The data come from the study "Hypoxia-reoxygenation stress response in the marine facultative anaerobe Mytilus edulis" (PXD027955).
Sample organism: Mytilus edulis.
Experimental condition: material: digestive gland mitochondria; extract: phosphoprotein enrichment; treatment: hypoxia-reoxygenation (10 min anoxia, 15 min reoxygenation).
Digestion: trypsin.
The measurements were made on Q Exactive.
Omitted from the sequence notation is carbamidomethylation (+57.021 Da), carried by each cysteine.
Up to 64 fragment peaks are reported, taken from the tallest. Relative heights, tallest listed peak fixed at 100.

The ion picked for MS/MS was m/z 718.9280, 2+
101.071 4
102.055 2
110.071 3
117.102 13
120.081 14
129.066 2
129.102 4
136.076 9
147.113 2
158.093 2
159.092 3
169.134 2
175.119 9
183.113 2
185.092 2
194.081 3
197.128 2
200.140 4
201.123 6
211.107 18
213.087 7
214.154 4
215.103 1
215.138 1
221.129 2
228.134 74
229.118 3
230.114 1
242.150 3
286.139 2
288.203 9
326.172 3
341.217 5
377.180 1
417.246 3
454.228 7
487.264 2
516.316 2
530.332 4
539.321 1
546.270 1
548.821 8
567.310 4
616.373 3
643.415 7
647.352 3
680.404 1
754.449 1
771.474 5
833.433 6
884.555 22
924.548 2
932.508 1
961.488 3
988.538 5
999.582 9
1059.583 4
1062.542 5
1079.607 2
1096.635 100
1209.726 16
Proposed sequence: VQIPDLQILELR (very strong)
PTMs: none
Chemical formula: C65H113N17O19
Precursor error: +1.1 ppm
Share of listed intensity explained: 76%
Source protein: FERMT2 (MEDL_4522, A0A8S3PYD6)
Position in protein: 90-101
Neutral mass: 1435.841 Da
Order not fixed by the main ion series: V1-Q2
Identified fragments: imm Q at 101.071 | imm E at 102.055 | y1-NH3 at 158.093 | y1 at 175.119 | int. PD-CO at 185.092 | a2 at 200.140 | int. DL-CO at 201.123 | b2-NH3 at 211.107 | int. PD at 213.087 | int. QI-CO at 214.154 | b2 at 228.134 | int. DL at 229.118 | int. QI at 242.150 | y2 at 288.203 | int. IPD at 326.172 | b3 at 341.217 | y3 at 417.246 | int. QIPD at 454.228 | y4 at 530.332 | y9++ at 548.821 | int. PDLQI at 567.310 | y5 at 643.415 | y6-NH3 at 754.449 | y6 at 771.474 | y7 at 884.555 | y8 at 999.582 | y9-NH3 at 1079.607 | y9 at 1096.635 | y10 at 1209.726